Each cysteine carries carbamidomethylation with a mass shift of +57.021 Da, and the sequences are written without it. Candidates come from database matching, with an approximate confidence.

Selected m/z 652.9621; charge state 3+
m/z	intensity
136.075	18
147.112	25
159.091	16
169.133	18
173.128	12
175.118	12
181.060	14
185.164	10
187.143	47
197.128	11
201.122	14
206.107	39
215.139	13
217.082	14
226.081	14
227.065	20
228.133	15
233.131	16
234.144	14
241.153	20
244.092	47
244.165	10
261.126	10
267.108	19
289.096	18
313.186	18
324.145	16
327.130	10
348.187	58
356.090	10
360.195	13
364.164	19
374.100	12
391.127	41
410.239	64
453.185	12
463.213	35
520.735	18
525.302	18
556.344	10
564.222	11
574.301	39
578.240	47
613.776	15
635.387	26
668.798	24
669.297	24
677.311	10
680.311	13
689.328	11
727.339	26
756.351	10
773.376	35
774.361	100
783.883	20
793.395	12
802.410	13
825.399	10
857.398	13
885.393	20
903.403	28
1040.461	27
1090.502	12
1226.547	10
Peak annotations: {"y1": 147.112, "y2": 234.144, "y4": 348.187, "y5": 463.213, "y6": 578.240, "y7": 677.311, "y8": 774.361, "y9": 903.403, "y10": 1040.461, "y10++": 520.735, "y11": 1226.547, "y11++": 613.776, "y13++": 727.339, "y14++": 783.883, "y15++": 857.398, "b2": 244.092, "b3": 391.127, "y8-H2O": 756.351, "y9-H2O": 885.393, "y12-H2O++": 668.798, "y15-CH4SO++": 825.399, "b2-H2O": 226.081, "b2-NH3": 227.065, "b3-CH4SO": 327.130, "b3-NH3": 374.100, "int. PV-CO": 169.133, "int. PV": 197.128, "int. VQ": 228.133, "int. M(ox)L-CO": 233.131, "int. M(ox)L": 261.126, "int. HE": 267.108, "int. WH": 324.145, "int. M(ox)LV": 360.195, "int. WHE": 453.185, "immonium W": 159.091, "y12-H2O++ isotope": 669.297}
Candidate: DQM(ox)LVQWHEPVN(deam)DGGSK (firm)
Calculated monoisotopic mass: 1955.8683 Da; Cleavages seen: 13 of 16; Protein: Titin (Ttn, A2ASS6); Residues: 26308-26324; Measured neutral mass: 1955.864 Da

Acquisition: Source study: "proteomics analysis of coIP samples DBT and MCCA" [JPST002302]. organism=Mus musculus. Experimental condition: genotype: wild type; treatment: anti-MCCA antibody pull-down. Protease for the digest: trypsin. Run on Q Exactive, fragmented with HCD.